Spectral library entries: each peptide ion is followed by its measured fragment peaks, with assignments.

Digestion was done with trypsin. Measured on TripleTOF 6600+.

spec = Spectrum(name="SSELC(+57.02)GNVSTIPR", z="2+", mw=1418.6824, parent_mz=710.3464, data=[(1003.495, 100, "y9"), (573.340, 50, "y5"), (272.169, 40, "y2"), (843.471, 40, "y8"), (1116.577, 40, "y10"), (175.116, 30, "y1"), (304.108, 30, "b3"), (847.368, 30, "b8"), (1130.512, 30, "b11-H2O"), (417.198, 20, "b4"), (558.789, 20, "y10++"), (605.338, 20), (624.287, 20), (672.418, 20), (708.380, 20), (802.321, 20), (1000.419, 20), (1017.422, 20, "b10-H2O"), (1191.654, 20), (1245.631, 20, "y11"), (1373.477, 9), (955.630, 9), (973.516, 9), (976.454, 9), (987.568, 9), (1198.612, 9), (1219.614, 9), (1247.178, 9), (1372.750, 9)])
Conf.: 99%

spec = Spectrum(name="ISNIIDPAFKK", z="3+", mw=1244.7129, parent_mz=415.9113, data=[(566.823, 100, "y10++"), (590.371, 78, "y5"), (201.125, 62, "b2"), (818.477, 62, "y7"), (705.402, 46, "y6"), (173.125, 38, "a2"), (255.197, 38), (321.880, 38), (541.338, 30, "b5"), (200.141, 25), (295.687, 25, "y5++"), (356.855, 25), (375.070, 25), (398.854, 25), (399.344, 25), (493.302, 25), (523.261, 25), (523.317, 25, "b5-H2O"), (523.812, 25), (543.366, 25), (636.333, 25), (690.365, 25), (591.367, 18), (591.409, 12), (1136.594, 11), (875.465, 11), (941.546, 11), (969.603, 11)])
Conf.: 99%